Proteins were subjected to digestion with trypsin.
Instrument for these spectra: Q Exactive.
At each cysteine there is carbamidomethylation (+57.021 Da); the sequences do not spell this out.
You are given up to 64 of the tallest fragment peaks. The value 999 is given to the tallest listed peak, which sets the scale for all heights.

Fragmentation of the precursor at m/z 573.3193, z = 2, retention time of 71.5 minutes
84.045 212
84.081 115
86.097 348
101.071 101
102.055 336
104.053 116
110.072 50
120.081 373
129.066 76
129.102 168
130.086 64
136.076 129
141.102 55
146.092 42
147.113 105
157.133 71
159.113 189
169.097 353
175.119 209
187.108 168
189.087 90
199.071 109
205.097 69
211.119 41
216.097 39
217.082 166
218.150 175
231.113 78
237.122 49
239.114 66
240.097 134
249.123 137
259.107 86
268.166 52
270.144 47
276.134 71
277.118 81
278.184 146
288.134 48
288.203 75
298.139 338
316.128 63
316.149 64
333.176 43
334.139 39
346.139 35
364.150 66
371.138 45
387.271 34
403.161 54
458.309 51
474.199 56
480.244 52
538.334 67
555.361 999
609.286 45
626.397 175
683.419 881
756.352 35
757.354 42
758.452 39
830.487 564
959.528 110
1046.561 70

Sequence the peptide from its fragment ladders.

Precursor m/z = 573.3193, charge = 2+, neutral mass = 1144.624 Da.

y ions read from the C-terminal end; the starting point is water plus a proton (19.018):
y1 175.119: +156.101 = R
y2 288.203: +113.084 = L/I
y3 387.271: +99.068 = V
y4 458.309: +71.038 = A
y5 555.361: +97.052 = P
y6 626.397: +71.036 = A
y7 683.419: +57.022 = G
y8 830.487: +147.068 = F
y9 959.528: +129.041 = E
y10 1046.561: +87.033 = S
MH+ minus the last y ion: 99.07 = V

In the b series, reading runs from the N-terminus and begins at a proton (1.007):
b2 187.108: +186.101 = a gap (could be S + V, in either order)
b3 316.149: +129.041 = E

Assigned peptide VSEFGAPAVLR, theoretical mass 1144.624 Da. The ladders do not distinguish L from I.

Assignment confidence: 99%
Explained peaks:
y1 +R 175.12
y2 +L 288.20
y3 +V 387.27
y4 +A 458.31
y5 +P 555.36
y5²⁺ 278.18
y6 +A 626.40
y7 +G 683.42
y8 +F 830.49
y9 +E 959.53
y10 +S 1046.56
b2 +VS 187.11
b3 +E 316.15
y5-NH3 538.33
b2-H2O 169.10
b3-H2O 298.14
a2 159.11
int GA-CO 101.07
int GA 129.07
int SE-CO 189.09
int SE-H2O 199.07
int FG 205.10
int SE 217.08
int EF-CO 249.12
int EF-H2O 259.11
int PAV 268.17
int FGA 276.13
int EF 277.12
int EFG-H2O 316.13
int EFG 334.14
int SEF-H2O 346.14
int SEF 364.15
imm(E-H2O) 84.05
imm(L/I) 86.10
imm(E) 102.06
imm(F) 120.08